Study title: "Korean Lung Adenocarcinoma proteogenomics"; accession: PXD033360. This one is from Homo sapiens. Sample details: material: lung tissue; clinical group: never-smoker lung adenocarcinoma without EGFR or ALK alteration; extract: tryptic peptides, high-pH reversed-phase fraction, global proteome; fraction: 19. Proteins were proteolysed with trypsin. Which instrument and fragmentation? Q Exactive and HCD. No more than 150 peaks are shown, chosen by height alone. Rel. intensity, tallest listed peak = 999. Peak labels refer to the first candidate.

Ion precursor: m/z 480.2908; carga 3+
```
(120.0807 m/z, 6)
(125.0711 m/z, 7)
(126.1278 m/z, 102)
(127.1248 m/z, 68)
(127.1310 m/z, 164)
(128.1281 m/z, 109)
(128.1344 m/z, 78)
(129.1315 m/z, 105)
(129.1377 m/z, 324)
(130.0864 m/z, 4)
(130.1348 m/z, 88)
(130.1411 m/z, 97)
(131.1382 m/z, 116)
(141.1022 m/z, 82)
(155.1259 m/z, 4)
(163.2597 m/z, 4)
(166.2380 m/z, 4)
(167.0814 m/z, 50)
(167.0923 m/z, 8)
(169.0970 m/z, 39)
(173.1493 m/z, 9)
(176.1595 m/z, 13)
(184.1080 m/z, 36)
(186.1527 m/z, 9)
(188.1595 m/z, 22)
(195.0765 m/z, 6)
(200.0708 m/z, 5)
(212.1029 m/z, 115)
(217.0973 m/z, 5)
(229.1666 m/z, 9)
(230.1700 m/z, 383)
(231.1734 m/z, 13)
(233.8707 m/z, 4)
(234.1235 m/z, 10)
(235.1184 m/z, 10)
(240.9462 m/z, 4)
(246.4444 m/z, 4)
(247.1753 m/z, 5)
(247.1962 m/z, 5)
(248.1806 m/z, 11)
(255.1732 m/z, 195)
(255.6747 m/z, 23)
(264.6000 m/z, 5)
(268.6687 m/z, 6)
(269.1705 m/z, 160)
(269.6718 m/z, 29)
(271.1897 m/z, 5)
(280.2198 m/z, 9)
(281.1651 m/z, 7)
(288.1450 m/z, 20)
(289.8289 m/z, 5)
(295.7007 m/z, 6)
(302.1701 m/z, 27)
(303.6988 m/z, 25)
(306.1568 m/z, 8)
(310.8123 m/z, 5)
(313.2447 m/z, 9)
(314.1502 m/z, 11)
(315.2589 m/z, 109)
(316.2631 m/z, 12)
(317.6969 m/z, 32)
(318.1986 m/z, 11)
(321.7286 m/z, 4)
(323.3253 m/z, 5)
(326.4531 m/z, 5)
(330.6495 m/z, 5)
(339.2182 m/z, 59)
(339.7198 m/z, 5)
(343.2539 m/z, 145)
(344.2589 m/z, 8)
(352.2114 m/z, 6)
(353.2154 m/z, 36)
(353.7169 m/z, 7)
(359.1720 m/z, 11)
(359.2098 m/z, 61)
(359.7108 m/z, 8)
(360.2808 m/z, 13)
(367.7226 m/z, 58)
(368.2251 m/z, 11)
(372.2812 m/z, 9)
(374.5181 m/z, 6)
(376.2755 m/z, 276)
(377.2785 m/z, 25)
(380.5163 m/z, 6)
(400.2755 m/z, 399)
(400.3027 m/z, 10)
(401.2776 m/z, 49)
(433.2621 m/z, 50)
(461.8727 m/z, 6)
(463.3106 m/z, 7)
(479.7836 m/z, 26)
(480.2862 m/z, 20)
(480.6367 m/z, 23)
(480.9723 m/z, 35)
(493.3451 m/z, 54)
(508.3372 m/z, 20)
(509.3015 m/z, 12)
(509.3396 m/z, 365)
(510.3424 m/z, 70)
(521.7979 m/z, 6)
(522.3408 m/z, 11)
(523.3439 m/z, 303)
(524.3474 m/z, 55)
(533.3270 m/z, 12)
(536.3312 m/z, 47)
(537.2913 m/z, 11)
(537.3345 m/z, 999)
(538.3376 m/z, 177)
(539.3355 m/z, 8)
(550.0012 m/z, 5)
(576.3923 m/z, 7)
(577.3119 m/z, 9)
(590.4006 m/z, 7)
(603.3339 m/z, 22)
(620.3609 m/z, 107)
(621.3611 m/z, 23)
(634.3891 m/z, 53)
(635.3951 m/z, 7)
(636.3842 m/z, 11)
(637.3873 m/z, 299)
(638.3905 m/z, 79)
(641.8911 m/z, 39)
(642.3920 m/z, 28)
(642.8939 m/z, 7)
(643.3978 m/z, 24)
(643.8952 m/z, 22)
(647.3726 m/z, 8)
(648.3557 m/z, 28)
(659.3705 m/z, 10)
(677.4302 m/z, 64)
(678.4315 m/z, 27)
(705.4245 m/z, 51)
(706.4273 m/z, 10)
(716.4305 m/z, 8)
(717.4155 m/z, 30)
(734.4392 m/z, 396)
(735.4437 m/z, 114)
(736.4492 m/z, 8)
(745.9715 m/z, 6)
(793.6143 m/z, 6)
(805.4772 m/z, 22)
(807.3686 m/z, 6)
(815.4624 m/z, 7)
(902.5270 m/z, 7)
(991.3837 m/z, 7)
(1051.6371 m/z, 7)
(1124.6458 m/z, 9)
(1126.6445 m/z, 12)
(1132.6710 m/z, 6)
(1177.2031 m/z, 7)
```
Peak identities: y_1 = 376.2755, y_2 = 523.3439, y_3 = 637.3873, y_4 = 734.4392, y_4²⁺ = 367.7226, y_5 = 805.4772, y_6 = 902.5270, b_1 = 343.2539, b_2 = 400.2755, b_3 = 537.3345, b_3²⁺ = 269.1705, b_4 = 634.3891, b_4²⁺ = 317.6969, b_5 = 705.4245, b_5²⁺ = 353.2154, y_3-NH3 = 620.3609, y_4-H2O = 716.4305, y_4-NH3 = 717.4155, y_4-NH3²⁺ = 359.2098, a_1 = 315.2589, a_2 = 372.2812, a_3 = 509.3396, a_5 = 677.4302, internal-PA-CO = 141.1022, internal-PA = 169.0970, internal-PN-CO = 184.1080, internal-PN = 212.1029, internal-HP = 235.1184, internal-HPA = 306.1568, internal-PNF = 359.1720, immonium F = 120.0807, whole tag = 230.1700, reporter ion = 126.1278, reporter ion = 127.1248, reporter ion = 127.1310, reporter ion = 128.1281, reporter ion = 128.1344, reporter ion = 129.1315, reporter ion = 129.1377, reporter ion = 130.1348, reporter ion = 130.1411, reporter ion = 131.1382, whole tag isotope = 231.1734, b_3²⁺ isotope = 269.6718, a_1 isotope = 316.2631, b_4²⁺ isotope = 318.1986, b_1 isotope = 344.2589, b_5²⁺ isotope = 353.7169, y_4-NH3²⁺ isotope = 359.7108, y_4²⁺ isotope = 368.2251, y_1 isotope = 377.2785, b_2 isotope = 401.2776, a_3 isotope = 510.3424, y_2 isotope = 524.3474, b_3 isotope = 538.3376, y_3-NH3 isotope = 621.3611, b_4 isotope = 635.3951, y_3 isotope = 638.3905, a_5 isotope = 678.4315, b_5 isotope = 706.4273, y_4 isotope = 735.4437, y_4 2nd isotope = 736.4492
Rank 1: (tmt)-IGHPAPNFK(tmt)
Confidence: 99%
Precursor mass error: +0.5 ppm; Intensity explained: 83%; Backbone bonds with an ion: 8 of 8; Protein: Peroxiredoxin-1 (PRDX1, Q06830); Residues: 8-16; Observed mass: 1437.851 Da